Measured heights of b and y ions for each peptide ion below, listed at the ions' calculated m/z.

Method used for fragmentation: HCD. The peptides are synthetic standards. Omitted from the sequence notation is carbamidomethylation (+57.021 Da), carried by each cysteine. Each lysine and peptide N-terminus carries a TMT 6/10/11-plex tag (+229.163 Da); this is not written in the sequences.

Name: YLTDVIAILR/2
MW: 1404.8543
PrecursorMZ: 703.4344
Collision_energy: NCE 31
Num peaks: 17
175.119 65 y1
288.203 8 y2
393.234 47 b1
401.287 5 y3
506.318 23 b2
585.408 8 y5
607.365 13 b3
684.477 100 y6
722.392 93 b4
799.504 15 y7
821.461 41 b5
900.551 35 y8
934.545 22 b6
1005.582 49 b7
1013.635 49 y9
1118.666 27 b8
1231.750 18 b9

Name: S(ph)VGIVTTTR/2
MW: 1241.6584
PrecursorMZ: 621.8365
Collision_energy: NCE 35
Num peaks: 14
175.119 100 y1
276.167 18 y2
377.214 18 y3
397.169 60 b1
478.262 35 y4
496.237 3 b2
553.258 22 b3
577.330 55 y5
666.343 47 b4
690.414 16 y6
747.436 69 y7
765.411 30 b5
846.504 60 y8
866.459 2 b6

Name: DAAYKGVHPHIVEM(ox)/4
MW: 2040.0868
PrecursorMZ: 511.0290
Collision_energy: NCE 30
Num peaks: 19
166.053 32 y1
295.096 6 y2
345.197 2 b1
394.164 1 y3
416.234 1 b2
434.252 12 b8+++
466.603 3 b9+++
487.271 3 b3
504.300 3 b5++
512.289 100 b10+++
532.811 11 b6++
549.984 60 b11+++
582.345 29 b7++
583.007 45 b12+++
626.021 50 b13+++
650.874 50 b8++
699.401 1 b9++
741.360 1 y6
767.930 3 b10++

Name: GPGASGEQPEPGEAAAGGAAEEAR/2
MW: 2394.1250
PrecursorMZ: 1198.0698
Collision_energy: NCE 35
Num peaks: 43
175.119 15 y1
246.156 26 y2
287.192 24 b1
375.199 14 y3
384.244 2 b2
441.266 10 b3
504.241 4 y4
512.303 24 b4
575.278 6 y5
599.335 17 b5
628.797 2 y14++
646.315 4 y6
656.357 10 b6
703.337 6 y7
760.358 14 y8
785.399 48 b7
831.396 13 y9
902.433 13 y10
913.458 77 b8
973.470 30 y11
1010.510 4 b9
1054.978 10 y23++
1102.512 4 y12
1139.553 68 b10
1159.534 5 y13
1236.606 1 b11
1256.587 100 y14
1293.627 3 b12
1385.629 5 y15
1422.670 14 b13
1482.682 72 y16
1493.707 7 b14
1564.744 7 b15
1610.740 10 y17
1635.781 5 b16
1692.803 2 b17
1739.783 3 y18
1749.824 2 b18
1796.805 8 y19
1820.861 2 b19
1883.837 9 y20
1891.898 1 b20
1954.874 2 y21

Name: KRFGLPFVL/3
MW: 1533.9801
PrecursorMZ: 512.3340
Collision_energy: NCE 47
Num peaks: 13
132.102 42 y1
231.170 17 y2
294.218 4 b1++
372.268 34 b2++
445.802 13 b3++
474.313 100 b4++
530.855 80 b5++
579.382 51 b6++
587.428 7 b1
652.916 11 b7++
890.598 2 b3
947.619 4 b4
1060.703 4 b5